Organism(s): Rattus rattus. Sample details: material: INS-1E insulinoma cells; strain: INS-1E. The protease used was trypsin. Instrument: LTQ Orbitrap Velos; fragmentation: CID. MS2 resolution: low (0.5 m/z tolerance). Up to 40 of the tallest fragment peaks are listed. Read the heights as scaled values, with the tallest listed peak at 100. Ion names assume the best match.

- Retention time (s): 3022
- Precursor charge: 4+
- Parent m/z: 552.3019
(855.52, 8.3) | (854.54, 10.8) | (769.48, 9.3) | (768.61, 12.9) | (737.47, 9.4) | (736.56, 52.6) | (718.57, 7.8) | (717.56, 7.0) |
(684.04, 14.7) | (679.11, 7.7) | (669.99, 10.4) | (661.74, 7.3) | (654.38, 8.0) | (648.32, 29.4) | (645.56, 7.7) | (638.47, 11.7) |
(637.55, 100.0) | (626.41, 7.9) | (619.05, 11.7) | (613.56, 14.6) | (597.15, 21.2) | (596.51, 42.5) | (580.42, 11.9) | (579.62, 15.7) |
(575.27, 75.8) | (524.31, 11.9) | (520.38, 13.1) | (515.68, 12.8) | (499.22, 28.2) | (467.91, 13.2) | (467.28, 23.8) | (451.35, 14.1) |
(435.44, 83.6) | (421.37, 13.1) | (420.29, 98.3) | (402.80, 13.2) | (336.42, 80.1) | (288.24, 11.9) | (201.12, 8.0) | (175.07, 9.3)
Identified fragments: 175.07 (y1 +R) | 288.24 (y2 +L) | 336.42 (y5^2 +INR) | 467.28 (y7^2 +M[+15.9949]D) | 645.56 (y10^2 +LQD) | 520.38 (y12^3 +RL) | 596.51 (y14^3 +LD) | 420.29 (b1 +[+304.2054]-D) | 648.32 (b3 +LD) | 402.80 (b4^2 +R) | 637.55 (b8^2) | 768.61 (b10^2 +M[+15.9949]D) | 654.38 (y5-17) | 421.37 (b1+i)
Matches:
1) [+304.2054]-DLDRLLQDM[+15.9949]DINRLR 0.99
Mods: an iTRAQ 8-plex tag on the N-terminus and oxidation on M9 | Calculated monoisotopic mass: 2205.1843 Da | Matched intensity: 49% | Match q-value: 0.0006 | Protein: Lipopolysaccharide-responsive and beige-like anchor protein (Lrba, A0A0G2JYR4) | Location: 1525-1539 | Measured neutral mass: 2205.178 Da | Order not fixed by the main ion series: L2-D3, L6-D8, M9-D10, I11-R13